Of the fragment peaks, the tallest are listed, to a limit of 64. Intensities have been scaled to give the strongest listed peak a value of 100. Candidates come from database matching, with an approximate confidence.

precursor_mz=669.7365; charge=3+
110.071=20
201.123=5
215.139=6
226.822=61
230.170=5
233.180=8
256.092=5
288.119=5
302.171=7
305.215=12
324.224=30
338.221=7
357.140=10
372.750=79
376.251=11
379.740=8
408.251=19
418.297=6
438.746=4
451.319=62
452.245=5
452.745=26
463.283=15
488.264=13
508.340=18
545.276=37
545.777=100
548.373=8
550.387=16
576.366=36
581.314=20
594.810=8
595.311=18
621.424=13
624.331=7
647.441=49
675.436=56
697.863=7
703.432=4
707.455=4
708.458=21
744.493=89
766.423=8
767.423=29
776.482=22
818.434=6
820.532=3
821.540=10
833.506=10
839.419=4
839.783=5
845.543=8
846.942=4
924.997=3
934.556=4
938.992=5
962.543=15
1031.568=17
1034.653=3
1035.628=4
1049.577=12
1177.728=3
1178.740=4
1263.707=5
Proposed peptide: [TMTpro]-ASIVTGESLTPPVK[TMTpro] [almost certain, 99%]
Mass error: -1.6 ppm; From protein: Uncharacterized protein (Bd3839, Q6MGT3); Residues: 227-240; Neutral mass: 2006.188 Da; Stretches of unproven order: none
Ions assigned: {"201.123": "internal SI", "215.139": "internal LT", "288.119": "internal TGE", "302.171": "internal SLT", "305.215": "intact tag", "324.224": "y3++", "372.750": "y4++", "376.251": "b1", "451.319": "y1", "463.283": "b2", "548.373": "a3", "550.387": "y2", "576.366": "b3", "647.441": "y3", "675.436": "b4", "744.493": "y4", "776.482": "b5", "833.506": "b6", "845.543": "y5", "934.556": "a7", "962.543": "b7", "1031.568": "b8-H2O", "1049.577": "b8", "1263.707": "b10"}
Probably mixed in: [TMTpro]-LGYEHADVLSLGK[TMTpro]/3 at m/z 670.72, with y2 508.340, y3 621.424, y4 708.458, b4 767.423, y5 821.540

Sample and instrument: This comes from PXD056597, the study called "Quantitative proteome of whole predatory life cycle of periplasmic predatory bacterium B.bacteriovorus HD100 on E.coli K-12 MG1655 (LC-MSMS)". Species: Bdellovibrio bacteriovorus HD100. Conditions of this sample: strain: HD100 and K-12 MG1655; material: cell pellet; genotype: wild type; medium: Ca/HEPES buffer. Digest: trypsin. Data were collected on Orbitrap Fusion Lumos.